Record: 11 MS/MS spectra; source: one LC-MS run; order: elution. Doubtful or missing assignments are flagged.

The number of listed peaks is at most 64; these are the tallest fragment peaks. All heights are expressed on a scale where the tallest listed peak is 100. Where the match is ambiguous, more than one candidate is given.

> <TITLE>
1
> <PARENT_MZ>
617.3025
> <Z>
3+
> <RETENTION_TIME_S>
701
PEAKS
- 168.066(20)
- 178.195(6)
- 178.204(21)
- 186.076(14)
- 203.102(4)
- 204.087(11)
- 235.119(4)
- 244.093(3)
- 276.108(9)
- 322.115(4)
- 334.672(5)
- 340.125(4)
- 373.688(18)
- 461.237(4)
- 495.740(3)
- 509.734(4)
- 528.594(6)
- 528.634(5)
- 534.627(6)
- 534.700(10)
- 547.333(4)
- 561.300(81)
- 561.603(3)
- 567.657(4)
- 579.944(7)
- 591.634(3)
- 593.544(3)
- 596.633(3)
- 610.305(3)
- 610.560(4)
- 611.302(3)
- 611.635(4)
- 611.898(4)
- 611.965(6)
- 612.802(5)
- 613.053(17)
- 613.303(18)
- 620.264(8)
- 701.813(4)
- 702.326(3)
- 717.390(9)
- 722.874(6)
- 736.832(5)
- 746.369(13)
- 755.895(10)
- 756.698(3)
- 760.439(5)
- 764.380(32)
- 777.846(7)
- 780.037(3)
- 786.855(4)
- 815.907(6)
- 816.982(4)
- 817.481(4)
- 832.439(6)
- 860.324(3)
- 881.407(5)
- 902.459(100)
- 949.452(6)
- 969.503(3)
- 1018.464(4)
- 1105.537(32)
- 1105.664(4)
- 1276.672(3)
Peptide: DSHPHHAVHPSEASTKL, probable
Peak annotations: 561.300 y11-H2O++ | 755.895 y14++ | 717.390 y7-H2O+ | 611.965 precursor-NH3+++ 13C | 832.439 y8+ | 815.907 y15-NH3++ | 881.407 b8+ | 701.813 b13++ | 611.635 precursor-NH3+++ | 786.855 b15-H2O++ | 340.125 b3+ | 509.734 b9++ | 322.115 b3-H2O+ | 1018.464 b9+ | 611.302 precursor-H2O+++ | 969.503 y9+ | 1276.672 y12+

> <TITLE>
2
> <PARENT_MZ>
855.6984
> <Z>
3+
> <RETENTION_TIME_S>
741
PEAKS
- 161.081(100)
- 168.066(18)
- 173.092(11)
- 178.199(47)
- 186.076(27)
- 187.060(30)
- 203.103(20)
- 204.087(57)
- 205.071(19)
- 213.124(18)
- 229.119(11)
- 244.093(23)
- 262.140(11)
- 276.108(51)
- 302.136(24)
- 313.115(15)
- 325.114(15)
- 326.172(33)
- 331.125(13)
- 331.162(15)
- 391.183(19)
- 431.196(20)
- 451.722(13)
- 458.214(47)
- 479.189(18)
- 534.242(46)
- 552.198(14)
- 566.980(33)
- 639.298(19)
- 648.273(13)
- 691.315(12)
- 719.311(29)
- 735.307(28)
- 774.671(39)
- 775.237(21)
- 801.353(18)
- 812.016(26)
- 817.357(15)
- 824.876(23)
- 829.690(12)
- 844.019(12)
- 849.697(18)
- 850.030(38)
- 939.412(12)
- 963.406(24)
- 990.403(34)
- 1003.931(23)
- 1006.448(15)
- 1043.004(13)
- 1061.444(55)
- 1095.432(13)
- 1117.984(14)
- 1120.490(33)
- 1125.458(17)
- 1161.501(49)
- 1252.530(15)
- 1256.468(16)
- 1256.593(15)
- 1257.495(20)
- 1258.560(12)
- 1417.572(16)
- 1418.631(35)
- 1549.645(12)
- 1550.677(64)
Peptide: DQSIDENDKGEETSDESERRPE, probable
Peak annotations: 1061.444 y18++ | 1161.501 y20++ | 774.671 y20+++ | 850.030 precursor-NH3+++ | 824.876 y14++ | 1003.931 y17++ | 244.093 b2+ | 849.697 precursor-H2O+++ | 817.357 y21+++ | 313.115 b3-H2O+ | 1117.984 y19++ | 331.125 b3+ | 451.722 y7++ | 939.412 y16++

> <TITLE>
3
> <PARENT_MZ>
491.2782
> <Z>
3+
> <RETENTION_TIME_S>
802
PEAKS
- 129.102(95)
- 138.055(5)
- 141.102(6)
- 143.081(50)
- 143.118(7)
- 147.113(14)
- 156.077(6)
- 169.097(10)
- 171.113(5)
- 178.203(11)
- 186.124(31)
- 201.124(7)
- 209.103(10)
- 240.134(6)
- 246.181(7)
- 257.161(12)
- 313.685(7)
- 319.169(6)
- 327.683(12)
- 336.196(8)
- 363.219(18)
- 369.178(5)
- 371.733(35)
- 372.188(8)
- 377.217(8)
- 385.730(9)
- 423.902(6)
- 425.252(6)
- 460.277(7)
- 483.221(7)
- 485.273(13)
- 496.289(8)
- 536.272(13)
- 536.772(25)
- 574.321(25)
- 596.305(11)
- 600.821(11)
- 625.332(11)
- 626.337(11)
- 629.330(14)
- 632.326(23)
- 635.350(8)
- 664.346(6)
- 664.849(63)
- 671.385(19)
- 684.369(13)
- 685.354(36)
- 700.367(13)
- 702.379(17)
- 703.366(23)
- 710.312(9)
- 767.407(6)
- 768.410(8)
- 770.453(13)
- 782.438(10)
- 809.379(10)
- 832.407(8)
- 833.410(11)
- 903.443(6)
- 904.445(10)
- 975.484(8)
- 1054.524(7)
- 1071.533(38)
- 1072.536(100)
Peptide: KSKAGQAVQGAKDLA, probable
Peak annotations: 685.354 y7-NH3+ | 574.321 y6+ | 671.385 b7+ | 702.379 y7+ | 485.273 precursor-H2O+++ | 770.453 b8+ | 684.369 y7-H2O+ | 327.683 b7-NH3++ | 385.730 b8++ | 336.196 b7++ | 377.217 b8-NH3++ | 635.350 b13++

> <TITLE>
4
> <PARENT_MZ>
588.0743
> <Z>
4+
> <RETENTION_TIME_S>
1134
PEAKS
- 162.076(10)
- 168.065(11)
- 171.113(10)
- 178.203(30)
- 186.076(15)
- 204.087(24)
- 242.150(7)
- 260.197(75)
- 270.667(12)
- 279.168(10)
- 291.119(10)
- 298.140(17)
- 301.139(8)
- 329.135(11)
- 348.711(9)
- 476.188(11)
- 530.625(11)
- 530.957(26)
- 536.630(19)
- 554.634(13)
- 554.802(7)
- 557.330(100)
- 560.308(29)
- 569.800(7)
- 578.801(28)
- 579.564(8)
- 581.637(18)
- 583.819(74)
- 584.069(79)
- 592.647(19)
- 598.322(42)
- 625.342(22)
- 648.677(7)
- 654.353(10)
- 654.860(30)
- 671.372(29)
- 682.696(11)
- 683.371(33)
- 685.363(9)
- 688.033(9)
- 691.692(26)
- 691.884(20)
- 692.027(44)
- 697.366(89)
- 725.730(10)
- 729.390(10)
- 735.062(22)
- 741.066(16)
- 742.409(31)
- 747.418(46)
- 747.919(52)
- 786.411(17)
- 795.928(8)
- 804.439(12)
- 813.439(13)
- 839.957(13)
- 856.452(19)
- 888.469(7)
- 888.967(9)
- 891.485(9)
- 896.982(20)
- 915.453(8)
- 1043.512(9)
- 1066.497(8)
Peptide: AGRSPVGVNNRSIGKNANPAELK, confident
Peak annotations: 557.330 y5+ | 697.366 b21+++ | 584.069 precursor-NH3++++ 13C | 260.197 y2+ | 583.819 precursor-NH3++++ | 747.919 b15++ 13C | 747.418 b15++ | 598.322 b12++ | 683.371 b14++ | 742.409 y7+ | 654.860 b13++ | 671.372 y6+ | 560.308 b17+++ | 735.062 b22+++ | 625.342 b7+ | 896.982 b18++ | 856.452 y8+ | 536.630 b16+++ | 298.140 int. PAE | 839.957 b17++ | 813.439 y15++ | 804.439 b16++ | 171.113 int. IG | 654.353 b20+++ | 279.168 y5++ | 891.485 y17++ | 888.967 b18-NH3++ 13C | 795.928 b16-NH3++ | 888.469 b18-NH3++ | 554.802 b11++

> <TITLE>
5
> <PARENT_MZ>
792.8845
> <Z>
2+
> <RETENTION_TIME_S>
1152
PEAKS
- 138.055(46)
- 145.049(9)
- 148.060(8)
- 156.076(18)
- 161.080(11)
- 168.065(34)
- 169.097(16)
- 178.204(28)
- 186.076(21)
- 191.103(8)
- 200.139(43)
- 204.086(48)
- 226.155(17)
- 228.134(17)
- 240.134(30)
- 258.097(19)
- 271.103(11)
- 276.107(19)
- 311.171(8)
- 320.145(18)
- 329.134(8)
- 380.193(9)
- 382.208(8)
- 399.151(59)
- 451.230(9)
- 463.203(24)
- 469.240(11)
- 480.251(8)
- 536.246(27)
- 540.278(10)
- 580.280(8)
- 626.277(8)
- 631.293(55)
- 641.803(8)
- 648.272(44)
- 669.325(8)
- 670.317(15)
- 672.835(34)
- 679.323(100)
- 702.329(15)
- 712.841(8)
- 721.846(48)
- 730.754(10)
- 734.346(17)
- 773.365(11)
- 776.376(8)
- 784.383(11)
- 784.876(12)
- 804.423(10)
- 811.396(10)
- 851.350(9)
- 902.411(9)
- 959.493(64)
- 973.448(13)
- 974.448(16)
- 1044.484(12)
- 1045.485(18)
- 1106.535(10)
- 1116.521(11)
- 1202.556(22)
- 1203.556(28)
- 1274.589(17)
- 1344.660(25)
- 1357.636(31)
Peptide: NLPDADPKPTPPADH, probable
Peak annotations: 679.323 y13++ | 959.493 y9+ | 399.151 int. PDAD | 200.139 a2+ | 1357.636 y13+ | 536.246 y5+ | 156.076 y1+ | 734.346 y7+ | 228.134 b2+ | 670.317 y13-H2O++ | 271.103 y2+ | 626.277 b6+ | 480.251 y9++

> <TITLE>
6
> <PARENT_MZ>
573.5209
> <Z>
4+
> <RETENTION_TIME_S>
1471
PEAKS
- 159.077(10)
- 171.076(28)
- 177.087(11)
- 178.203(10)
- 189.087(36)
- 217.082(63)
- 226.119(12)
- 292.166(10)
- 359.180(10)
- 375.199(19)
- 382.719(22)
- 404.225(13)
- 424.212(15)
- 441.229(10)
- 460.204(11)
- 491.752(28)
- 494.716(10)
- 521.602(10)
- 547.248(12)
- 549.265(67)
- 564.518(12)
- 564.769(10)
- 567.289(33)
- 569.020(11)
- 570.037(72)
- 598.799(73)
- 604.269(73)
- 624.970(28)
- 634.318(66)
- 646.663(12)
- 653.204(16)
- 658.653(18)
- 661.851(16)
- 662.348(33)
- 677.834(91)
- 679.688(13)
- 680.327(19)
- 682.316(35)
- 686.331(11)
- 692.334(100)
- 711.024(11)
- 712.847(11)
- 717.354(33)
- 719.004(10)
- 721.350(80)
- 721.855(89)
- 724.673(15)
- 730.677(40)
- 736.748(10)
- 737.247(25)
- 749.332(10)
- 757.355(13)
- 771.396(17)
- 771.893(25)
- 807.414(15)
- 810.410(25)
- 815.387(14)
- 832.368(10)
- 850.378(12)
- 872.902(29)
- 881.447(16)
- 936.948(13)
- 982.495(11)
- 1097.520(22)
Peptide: TDTTKDSTSSAVDTAKDYGTRA, confident
Peak annotations: 692.334 y20+++ | 677.834 y13++ | 721.855 y14++ 13C | 721.350 y14++ | 598.799 y11++ | 549.265 y10++ | 634.318 y12++ | 217.082 b2+ | 730.677 y21+++ | 189.087 a2+ | 682.316 y6+ | 567.289 y5+ | 872.902 y17++ | 624.970 y18+++ | 491.752 y9++ | 810.410 y7+ | 1097.520 y10+ | 658.653 y19+++ | 881.447 y8+ | 815.387 y16++ | 404.225 y4+ | 936.948 y18++ | 850.378 b8+ | 982.495 y9+ | 460.204 b9-H2O++ | 569.020 precursor-H2O++++ | 159.077 int. SA | 749.332 b7+ | 832.368 b8-H2O+ | 441.229 y8++

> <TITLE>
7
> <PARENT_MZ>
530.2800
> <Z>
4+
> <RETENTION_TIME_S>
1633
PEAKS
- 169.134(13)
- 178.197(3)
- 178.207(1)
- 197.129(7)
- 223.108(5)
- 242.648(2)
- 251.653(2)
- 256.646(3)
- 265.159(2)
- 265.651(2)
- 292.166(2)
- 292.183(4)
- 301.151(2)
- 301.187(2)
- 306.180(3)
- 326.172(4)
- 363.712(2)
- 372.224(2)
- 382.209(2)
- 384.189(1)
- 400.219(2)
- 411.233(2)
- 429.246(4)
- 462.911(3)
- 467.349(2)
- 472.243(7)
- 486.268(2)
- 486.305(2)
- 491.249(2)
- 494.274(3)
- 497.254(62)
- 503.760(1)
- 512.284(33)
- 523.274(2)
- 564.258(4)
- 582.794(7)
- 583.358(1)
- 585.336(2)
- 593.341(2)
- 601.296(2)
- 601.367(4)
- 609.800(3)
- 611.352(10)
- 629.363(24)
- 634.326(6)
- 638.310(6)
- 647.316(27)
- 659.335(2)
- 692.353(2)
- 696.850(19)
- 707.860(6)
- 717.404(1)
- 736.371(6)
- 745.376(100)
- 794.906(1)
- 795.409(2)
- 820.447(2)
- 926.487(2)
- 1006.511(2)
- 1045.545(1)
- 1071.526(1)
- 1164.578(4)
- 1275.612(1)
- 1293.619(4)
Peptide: KTAAGTVPVEGTGEKKHGFFG, confident
Peak annotations: 745.376 y14++ | 497.254 y14+++ | 512.284 b6-H2O+ | 647.316 y12++ | 629.363 b7+ | 696.850 y13++ | 169.134 int. VP-CO | 611.352 b7-H2O+ | 582.794 y11++ | 197.129 int. VP | 638.310 y12-H2O++ | 736.371 y14-H2O++ | 223.108 y2+ | 564.258 y5+ | 1164.578 y11+ | 601.367 a7+ | 1293.619 y12+ | 429.246 b5+ | 326.172 int. PVE | 306.180 b7-H2O++ | 256.646 b6-H2O++ | 820.447 y7+ | 1006.511 y9+ | 363.712 b8++ | 301.187 b3+ | 692.353 y6+ | 411.233 b5-H2O+ | 372.224 b4+ | 795.409 y15++ 13C | 301.151 int. TAAG | 265.651 b6++ | 794.906 y15++ | 1275.612 y12-H2O+ | 503.760 y9++

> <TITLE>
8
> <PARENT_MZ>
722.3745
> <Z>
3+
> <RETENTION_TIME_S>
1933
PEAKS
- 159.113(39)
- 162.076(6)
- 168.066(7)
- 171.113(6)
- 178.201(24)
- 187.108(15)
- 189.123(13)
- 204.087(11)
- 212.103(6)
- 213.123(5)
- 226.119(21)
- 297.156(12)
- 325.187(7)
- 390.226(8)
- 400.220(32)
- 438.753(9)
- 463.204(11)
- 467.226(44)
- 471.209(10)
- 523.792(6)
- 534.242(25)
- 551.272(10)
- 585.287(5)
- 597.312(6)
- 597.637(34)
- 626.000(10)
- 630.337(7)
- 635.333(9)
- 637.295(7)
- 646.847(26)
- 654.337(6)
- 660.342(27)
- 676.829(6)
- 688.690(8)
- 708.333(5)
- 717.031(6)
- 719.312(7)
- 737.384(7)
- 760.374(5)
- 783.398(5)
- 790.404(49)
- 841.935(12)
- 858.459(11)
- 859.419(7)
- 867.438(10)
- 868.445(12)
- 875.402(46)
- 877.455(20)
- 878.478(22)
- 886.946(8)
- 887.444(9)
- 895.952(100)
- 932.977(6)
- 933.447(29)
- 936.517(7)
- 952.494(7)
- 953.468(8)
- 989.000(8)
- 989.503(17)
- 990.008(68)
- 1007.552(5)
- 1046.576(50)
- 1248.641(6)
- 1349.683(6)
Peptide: SVPQAPVHTSDPAPRGPAPGGLG, probable
Peak annotations: 990.008 y21++ | 1046.576 y12+ | 790.404 b16-H2O++ | 159.113 a2+ | 400.220 y5+ | 660.342 y21+++ | 878.478 y10+ | 226.119 int. GPA | 877.455 y19++ | 989.503 b21++ 13C | 187.108 b2+ | 189.123 y2+ | 868.445 y19-H2O++ | 841.935 y18++ | 297.156 int. PQA | 551.272 b11-H2O++ | 989.000 b21++ | 325.187 int. VPQ | 630.337 int. PQAPVH | 637.295 int. PVHTSD | 171.113 y2-H2O+ | 932.977 y20-NH3++ | 523.792 y12++ | 1349.683 y15+ | 212.103 int. PGG | 1248.641 y14+

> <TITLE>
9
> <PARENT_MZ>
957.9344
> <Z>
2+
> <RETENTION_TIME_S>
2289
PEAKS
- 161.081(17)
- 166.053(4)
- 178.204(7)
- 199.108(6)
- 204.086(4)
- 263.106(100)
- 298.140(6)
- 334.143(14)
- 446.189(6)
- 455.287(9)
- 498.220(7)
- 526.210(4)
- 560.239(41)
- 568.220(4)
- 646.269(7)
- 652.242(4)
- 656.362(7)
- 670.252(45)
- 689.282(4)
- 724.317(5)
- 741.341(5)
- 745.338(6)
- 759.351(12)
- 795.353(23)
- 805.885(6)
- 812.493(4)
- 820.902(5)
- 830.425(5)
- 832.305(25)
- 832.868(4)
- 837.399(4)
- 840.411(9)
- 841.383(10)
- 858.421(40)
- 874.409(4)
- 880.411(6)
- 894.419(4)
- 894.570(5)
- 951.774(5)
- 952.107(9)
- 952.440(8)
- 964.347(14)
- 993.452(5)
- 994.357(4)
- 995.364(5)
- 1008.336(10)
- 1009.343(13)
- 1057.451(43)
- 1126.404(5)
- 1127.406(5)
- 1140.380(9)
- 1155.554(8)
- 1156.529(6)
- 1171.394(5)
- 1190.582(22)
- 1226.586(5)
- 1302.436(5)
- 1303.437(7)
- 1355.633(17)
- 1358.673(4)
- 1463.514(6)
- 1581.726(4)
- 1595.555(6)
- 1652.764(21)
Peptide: DSKDAEIVPEAAEPEAPM[+15.9949], confident
Peak annotations: 263.106 y2+ | 1057.451 y10+ | 560.239 y5+ | 858.421 b8+ | 1652.764 b16+ | 1355.633 b13+ | 334.143 y3+ | 759.351 b7+ | 840.411 b8-H2O+ | 1155.554 b11+ | 498.220 int. PEAAE | 646.269 b6+ | 298.140 int. PEA | 199.108 y2-CH4SO+ | 446.189 b4+ | 1156.529 y11+ | 993.452 y10-CH4SO+ | 1226.586 b12+ | 830.425 a8+ | 741.341 b7-H2O+ | 689.282 y6+ | 166.053 y1+ | 1581.726 b15+

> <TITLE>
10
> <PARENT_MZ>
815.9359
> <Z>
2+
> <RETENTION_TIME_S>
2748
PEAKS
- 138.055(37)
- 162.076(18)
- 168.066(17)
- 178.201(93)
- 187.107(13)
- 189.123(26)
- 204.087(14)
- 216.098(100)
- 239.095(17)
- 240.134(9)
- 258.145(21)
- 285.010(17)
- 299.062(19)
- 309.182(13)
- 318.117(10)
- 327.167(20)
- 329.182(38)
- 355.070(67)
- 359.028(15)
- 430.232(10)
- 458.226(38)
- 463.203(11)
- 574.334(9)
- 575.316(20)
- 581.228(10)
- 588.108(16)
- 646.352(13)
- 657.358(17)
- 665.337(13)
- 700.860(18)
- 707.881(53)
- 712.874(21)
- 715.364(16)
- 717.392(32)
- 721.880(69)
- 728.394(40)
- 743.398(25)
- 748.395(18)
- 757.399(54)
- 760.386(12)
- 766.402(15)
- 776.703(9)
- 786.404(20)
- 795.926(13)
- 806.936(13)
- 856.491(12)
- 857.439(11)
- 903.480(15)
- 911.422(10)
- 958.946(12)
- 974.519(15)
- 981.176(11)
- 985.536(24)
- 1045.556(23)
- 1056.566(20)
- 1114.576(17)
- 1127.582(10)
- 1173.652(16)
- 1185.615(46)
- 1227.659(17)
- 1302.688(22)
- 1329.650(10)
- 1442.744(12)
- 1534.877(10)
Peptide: TNIEKAAKEAESGLAV, confident
Peak annotations: 216.098 b2+ | 721.880 b14++ | 757.399 b15++ | 1185.615 b11+ | 728.394 b7+ | 458.226 b4+ | 329.182 b3+ | 189.123 y2+ | 985.536 b9+ | 1045.556 y11+ | 1302.688 y13+ | 258.145 int. EK | 712.874 b14-H2O++ | 1056.566 b10+ | 748.395 b15-H2O++ | 657.358 b6+ | 1173.652 y12+ | 903.480 y9+ | 974.519 y10+ | 665.337 b13++ | 806.936 precursor-H2O++ | 1442.744 b14+ | 856.491 b8+ | 430.232 a4+ | 240.134 int. EK-H2O

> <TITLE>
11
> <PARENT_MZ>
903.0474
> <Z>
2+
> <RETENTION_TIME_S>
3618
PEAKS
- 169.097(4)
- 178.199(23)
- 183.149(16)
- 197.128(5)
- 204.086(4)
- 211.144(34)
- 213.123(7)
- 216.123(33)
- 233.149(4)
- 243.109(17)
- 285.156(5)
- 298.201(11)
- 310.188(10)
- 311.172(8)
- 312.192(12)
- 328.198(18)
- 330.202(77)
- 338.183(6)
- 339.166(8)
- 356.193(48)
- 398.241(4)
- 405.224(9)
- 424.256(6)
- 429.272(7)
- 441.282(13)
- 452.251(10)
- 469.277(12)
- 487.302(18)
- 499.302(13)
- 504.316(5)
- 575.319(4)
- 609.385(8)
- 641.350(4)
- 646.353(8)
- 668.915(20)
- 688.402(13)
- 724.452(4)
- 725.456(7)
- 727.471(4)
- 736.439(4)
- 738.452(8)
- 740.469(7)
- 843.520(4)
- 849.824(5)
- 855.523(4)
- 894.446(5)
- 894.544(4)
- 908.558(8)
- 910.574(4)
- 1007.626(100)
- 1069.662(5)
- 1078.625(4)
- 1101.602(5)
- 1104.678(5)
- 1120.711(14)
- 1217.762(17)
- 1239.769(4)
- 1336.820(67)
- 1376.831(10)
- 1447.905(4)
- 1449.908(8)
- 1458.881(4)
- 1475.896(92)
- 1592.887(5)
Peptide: ANGILPGIKVDKGLVPLT, possible; or ANGIIPGIKVDKGLVPLT, possible
Peak annotations, assuming the first: 1475.896 b15+ | 330.202 y3+ | 1336.820 y13+ | 356.193 b4+ | 211.144 int. LP | 668.915 y13++ | 328.198 a4+ | 243.109 b3+ | 183.149 int. LP-CO | 441.282 a5+ | 312.192 y3-H2O+ | 469.277 b5+ | 452.251 b5-NH3+ | 1376.831 b14+ | 339.166 b4-NH3+ | 738.452 b15++ | 1449.908 y14+ | 725.456 y14++ | 429.272 y4+ | 338.183 b4-H2O+ | 424.256 b9-NH3++ | 197.128 int. VP | 1069.662 y10+ | 285.156 int. NGI | 736.439 b8+ | 727.471 y7+ | 1239.769 y12+ | 398.241 int. NGIL | 1458.881 b15-NH3+ | 233.149 y2+ | 894.544 precursor-NH3++ | 1447.905 a15+ | 843.520 b17++ | 1078.625 b11+

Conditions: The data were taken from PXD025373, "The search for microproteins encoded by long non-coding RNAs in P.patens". In terms of species, the sample is from Physcomitrium patens. Sample conditions: material: gametophore; extract: endogenous peptides. These are peptides measured without any protease digest. Note that the data were acquired on Q Exactive HF with HCD fragmentation.